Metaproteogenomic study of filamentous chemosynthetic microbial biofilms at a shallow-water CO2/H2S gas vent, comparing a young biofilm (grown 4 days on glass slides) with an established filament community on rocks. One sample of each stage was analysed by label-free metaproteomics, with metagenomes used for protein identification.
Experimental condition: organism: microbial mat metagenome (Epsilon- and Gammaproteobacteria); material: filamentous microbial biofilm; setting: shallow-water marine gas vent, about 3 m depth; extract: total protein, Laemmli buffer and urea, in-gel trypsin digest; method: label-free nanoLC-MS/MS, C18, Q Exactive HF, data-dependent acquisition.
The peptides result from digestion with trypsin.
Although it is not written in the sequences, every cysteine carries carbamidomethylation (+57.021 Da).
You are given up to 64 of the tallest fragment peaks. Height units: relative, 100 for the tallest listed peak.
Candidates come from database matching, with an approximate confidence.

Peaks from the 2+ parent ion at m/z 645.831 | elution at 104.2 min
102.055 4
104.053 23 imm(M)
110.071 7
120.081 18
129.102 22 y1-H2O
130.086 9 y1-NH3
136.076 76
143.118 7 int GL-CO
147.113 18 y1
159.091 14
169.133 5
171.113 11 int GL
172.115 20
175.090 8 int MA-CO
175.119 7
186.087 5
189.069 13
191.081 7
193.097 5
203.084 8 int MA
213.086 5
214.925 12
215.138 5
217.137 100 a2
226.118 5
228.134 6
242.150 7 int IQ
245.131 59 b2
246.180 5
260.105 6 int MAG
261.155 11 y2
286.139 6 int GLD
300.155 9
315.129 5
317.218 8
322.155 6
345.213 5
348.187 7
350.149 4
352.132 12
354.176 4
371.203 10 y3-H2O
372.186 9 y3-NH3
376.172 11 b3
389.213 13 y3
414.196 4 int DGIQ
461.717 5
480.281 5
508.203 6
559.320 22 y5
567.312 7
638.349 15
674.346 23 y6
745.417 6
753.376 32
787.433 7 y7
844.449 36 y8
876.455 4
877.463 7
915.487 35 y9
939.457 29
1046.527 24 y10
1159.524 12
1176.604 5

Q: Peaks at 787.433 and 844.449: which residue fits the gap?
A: The gap amounts to 57.016; the matching residue is glycine (G) at residue mass 57.021.

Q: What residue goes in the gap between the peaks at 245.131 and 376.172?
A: Observed 131.041, residue mass 131.040, matched to methionine (M).

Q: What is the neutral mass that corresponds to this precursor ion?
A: The calculation (m/z − 1.00728) × 2 returns 1289.647 Da.

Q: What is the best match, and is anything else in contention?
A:
1. MLMAGLDGIQNK	0.99